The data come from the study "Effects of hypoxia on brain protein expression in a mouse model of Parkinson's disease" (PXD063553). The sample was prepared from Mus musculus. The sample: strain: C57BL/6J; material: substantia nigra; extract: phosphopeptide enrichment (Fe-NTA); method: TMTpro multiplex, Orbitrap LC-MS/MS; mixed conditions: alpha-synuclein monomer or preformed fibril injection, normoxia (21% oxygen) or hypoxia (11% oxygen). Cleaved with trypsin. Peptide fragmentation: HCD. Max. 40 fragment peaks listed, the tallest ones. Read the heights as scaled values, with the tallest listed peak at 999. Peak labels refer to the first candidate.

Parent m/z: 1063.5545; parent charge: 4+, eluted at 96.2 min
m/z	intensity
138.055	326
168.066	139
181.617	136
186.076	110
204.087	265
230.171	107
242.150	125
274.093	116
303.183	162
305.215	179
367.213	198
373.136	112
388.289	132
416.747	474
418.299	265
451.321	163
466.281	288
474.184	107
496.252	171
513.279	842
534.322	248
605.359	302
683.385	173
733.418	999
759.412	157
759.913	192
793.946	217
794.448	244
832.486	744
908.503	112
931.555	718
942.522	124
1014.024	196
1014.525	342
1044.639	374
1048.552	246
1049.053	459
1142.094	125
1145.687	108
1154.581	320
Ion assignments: 513.28 is y5; 683.39 is y7 +GL; 1154.58 is y12; 793.95 is y13^2 +K(tmtpro); 534.32 is b3 +(tmtpro)-TAG; 605.36 is b4 +A; 733.42 is b5 +Q; 832.49 is b6 +V; 931.56 is b7 +V; 1044.64 is b8 +L; 1145.69 is b9 +T; 496.25 is y5-NH3; 1048.55 is y18-H3PO4^2; 242.15 is LQ internal; 373.14 is DQE internal; 474.18 is TDQE internal; 305.22 is intact tag; 794.45 is y13^2 M+1; 1049.05 is y18-H3PO4^2 M+1
Sequence: (tmtpro)-TAGAQVVLTDQELQLWPS(ph)DLDK(tmtpro)PSASEGLPPGSR, fairly high
Modified residues: a TMTpro tag on the N-terminus, phosphorylation on S18 and a TMTpro tag on K22; Error: +3.1 ppm; Matched intensity: 62%; Protein: 2',3'-cyclic-nucleotide 3'-phosphodiesterase (Cnp, P16330); Protein's organism: Mus musculus; Measured neutral mass: 4250.189 Da